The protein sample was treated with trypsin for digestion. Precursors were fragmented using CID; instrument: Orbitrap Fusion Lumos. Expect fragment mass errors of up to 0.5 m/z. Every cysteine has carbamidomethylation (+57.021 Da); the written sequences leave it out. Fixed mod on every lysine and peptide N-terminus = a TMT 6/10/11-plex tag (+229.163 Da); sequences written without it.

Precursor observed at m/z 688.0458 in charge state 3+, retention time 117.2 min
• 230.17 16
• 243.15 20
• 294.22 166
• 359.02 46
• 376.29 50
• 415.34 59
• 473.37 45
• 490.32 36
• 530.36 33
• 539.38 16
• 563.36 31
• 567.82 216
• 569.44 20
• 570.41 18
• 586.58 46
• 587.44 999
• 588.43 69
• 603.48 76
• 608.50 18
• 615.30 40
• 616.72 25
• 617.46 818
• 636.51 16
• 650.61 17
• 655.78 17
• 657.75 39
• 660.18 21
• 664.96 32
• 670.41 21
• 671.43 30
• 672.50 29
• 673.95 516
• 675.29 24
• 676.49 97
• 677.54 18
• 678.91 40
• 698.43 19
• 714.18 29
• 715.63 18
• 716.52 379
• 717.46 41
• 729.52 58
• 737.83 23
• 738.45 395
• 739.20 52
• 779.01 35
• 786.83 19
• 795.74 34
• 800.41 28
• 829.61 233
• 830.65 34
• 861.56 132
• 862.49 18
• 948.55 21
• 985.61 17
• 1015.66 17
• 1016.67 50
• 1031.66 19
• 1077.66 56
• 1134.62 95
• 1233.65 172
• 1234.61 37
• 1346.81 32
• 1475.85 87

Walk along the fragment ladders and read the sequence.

Precursor m/z 688.0458, charge 3+, neutral mass 2061.116 Da.

y ladder (C-terminus first), start = water + proton (19.018):
y1 376.29: +357.27 = K(+229.16)
y2 490.32: +114.03 = N
y3 587.44: +97.12 = P
y4 716.52: +129.08 = E
y5 829.61: +113.09 = L/I
y 985.61: +156.00 = a gap that may be R, or G + V (this step gives no order)
What is left from the last y ion to MH+: 1076.51 = a gap of unknown composition

Reading from the N-terminal end, the b series starts at a proton (1.007):
b 563.36: +562.35 = a gap that may be F + W, or M(+15.99) + W, after taking off the terminal +229.16 (this step gives no order)
b 676.49: +113.13 = L/I
b 861.56: +185.07 = a gap that may be A + N, or G + Q (this step gives no order)
b 948.55: +86.99 = S
b 1077.66: +129.11 = E
b 1134.62: +56.96 = G
b 1233.65: +99.03 = V
b 1346.81: +113.16 = L/I
b 1475.85: +129.04 = E
Delta (MH+ - H2O - last b): 568.26 = a gap of unknown composition

These singly charged ions give only part of the sequence: {562.35}L{185.07}SEGVLEPNK. Leu and Ile weigh the same, so both are written L.

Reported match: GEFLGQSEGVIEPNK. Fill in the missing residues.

[TMT6plex]-GEF accounts for the 562.35 gap (calc. 562.295).
GQ accounts for the 185.07 gap (calc. 185.080).
Total: 2061.115 Da calculated, 2061.116 Da from the precursor.

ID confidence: confident, 99%
Peaks accounted for: 294.22 -> y3(2+), 359.02 -> y4(2+), 376.29 -> y1, 415.34 -> y5(2+), 473.37 -> y2-NH3, 490.32 -> y2, 530.36 -> b8-H2O(2+), 563.36 -> b3, 567.82 -> b9(2+), 587.44 -> y3, 588.43 -> y3+i, 617.46 -> b10(2+), 664.96 -> b11-H2O(2+), 673.95 -> b11(2+), 676.49 -> b4, 677.54 -> b4+i, 716.52 -> y4, 717.46 -> y4+i, 729.52 -> b12-H2O(2+), 738.45 -> b12(2+), 829.61 -> y5, 830.65 -> y5+i, 861.56 -> b6, 862.49 -> b6+i, 948.55 -> b7, 985.61 -> y7, 1077.66 -> b8, 1134.62 -> b9, 1233.65 -> b10, 1234.61 -> b10+i, 1346.81 -> b11, 1475.85 -> b12